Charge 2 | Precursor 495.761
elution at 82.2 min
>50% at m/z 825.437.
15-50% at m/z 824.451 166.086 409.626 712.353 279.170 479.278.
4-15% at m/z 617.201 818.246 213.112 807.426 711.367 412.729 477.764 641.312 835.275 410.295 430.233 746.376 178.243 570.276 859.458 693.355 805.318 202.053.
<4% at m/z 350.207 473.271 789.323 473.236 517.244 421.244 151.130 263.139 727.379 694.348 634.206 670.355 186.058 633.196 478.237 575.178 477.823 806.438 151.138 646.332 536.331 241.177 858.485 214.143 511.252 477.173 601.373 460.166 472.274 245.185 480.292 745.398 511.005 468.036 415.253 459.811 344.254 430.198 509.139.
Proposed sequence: TPEELAALF
Match confidence: 99%
Mods: none | Elemental formula: C46H71N9O15 | Calculated mass: 989.5070 Da | Backbone bonds with an ion: 4 of 8 | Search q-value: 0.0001 | Precursor neutral mass: 989.507 Da | Order not fixed by the main ion series: T1-L5
Matched peaks: 166.09 [y1] | 279.17 [y2] | 350.21 [y3] | 421.24 [y4] | 570.28 [b5] | 641.31 [b6] | 712.35 [b7] | 807.43 [b8-18] | 825.44 [b8]

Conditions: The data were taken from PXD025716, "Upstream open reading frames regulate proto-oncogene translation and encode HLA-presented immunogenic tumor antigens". Material from Homo sapiens was analysed. Recorded for this sample: material: CD34-enriched hematopoietic progenitor cells from mobilized blood; clinical group: benign (no hematological malignancy); extract: HLA class I peptides (W6/32 immunoaffinity); method: nano-LC-MS/MS, Orbitrap Fusion Lumos, CID, positive. A protease was not used on the sample before the peptides were measured. Dissociation method: CID.